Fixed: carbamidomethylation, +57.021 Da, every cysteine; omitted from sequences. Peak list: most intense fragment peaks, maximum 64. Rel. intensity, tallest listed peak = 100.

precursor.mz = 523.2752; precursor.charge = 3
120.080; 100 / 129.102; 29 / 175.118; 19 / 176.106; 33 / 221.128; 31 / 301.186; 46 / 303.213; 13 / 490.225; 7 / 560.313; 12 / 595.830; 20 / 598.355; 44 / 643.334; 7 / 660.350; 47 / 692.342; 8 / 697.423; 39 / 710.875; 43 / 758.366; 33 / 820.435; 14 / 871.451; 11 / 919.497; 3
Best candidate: FTEASLVKEMEKR - high
PTMs: none | Molecular formula: C68H114N18O22S | Mass error: -2.4 ppm | Explained intensity: 55% | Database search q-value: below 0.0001 | Neutral mass: 1566.804 Da | Stretches of unproven order: S5-L6, E9-E11
Annotated peaks:
175.118 → y1
303.213 → y2
692.342 → y5
820.435 → y6
919.497 → y7
560.313 → y9^2
595.830 → y10^2
660.350 → y11^2
710.875 → y12^2
221.128 → a2
120.080 → immonium F
Likely also present: KPTGTLVLDDLNPGK [z=3] - y3 301.186, b6 598.355, b7 697.423, y7 758.366, y8 871.451

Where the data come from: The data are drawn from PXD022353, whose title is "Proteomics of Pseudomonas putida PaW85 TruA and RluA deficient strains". Biological source: Pseudomonas putida KT2440. Cells grown in M9 glucose + casamino acids to mid-log (OD580 ~1.0); whole-cell proteome trypsin digested; label-free LC-MS/MS on Agilent 1200 nanoLC with LTQ Orbitrap XL; MaxQuant/Perseus quantification. Recorded for this sample: strain: PaW85 (KT2440 isogenic); material: whole cells; genotype: rluA deletion; medium: M9 glucose + casamino acids; time: mid-log phase. Digested with trypsin. The spectra were recorded on LTQ Orbitrap XL.